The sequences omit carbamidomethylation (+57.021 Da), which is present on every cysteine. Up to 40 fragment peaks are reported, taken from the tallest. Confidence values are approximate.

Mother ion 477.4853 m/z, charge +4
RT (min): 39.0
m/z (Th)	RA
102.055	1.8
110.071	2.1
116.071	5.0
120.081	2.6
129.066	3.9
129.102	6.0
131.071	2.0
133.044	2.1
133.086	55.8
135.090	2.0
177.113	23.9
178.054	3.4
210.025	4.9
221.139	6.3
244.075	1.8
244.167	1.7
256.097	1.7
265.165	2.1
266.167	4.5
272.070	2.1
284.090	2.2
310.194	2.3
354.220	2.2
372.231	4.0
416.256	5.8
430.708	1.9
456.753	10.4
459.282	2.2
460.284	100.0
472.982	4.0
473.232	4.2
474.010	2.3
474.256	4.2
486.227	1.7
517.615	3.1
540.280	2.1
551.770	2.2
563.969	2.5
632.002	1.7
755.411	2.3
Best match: QCSTSKLLEACTFHKP, probability 0.90
Modifications: only the fixed ones | Molecular formula: C81H131N23O26S2 | Calculated mass: 1905.9077 Da | Backbone bonds with an ion: 5 of 15 | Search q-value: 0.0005 | Precursor neutral mass: 1905.912 Da | Order not fixed by the main ion series: Q1-C2, S3-L7, L8-E9, A10-H14
Ions assigned: 116.07 is y1, 244.17 is y2, 430.71 is y7 2+, 551.77 is y9 2+, 540.28 is y14 3+, 486.23 is y8-H2O 2+, 272.07 is b2-NH3, 472.98 is parent-H2O 4+, 473.23 is parent-NH3 4+, 102.06 is immonium E, 110.07 is immonium H, 120.08 is immonium F, 133.04 is immonium C(cam)

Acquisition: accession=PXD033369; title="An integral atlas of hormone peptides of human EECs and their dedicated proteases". Sample from Homo sapiens. Conditions of this sample: genotype: wild type. A protease was not used on the sample before the peptides were measured. Data acquired on Orbitrap Exploris 480.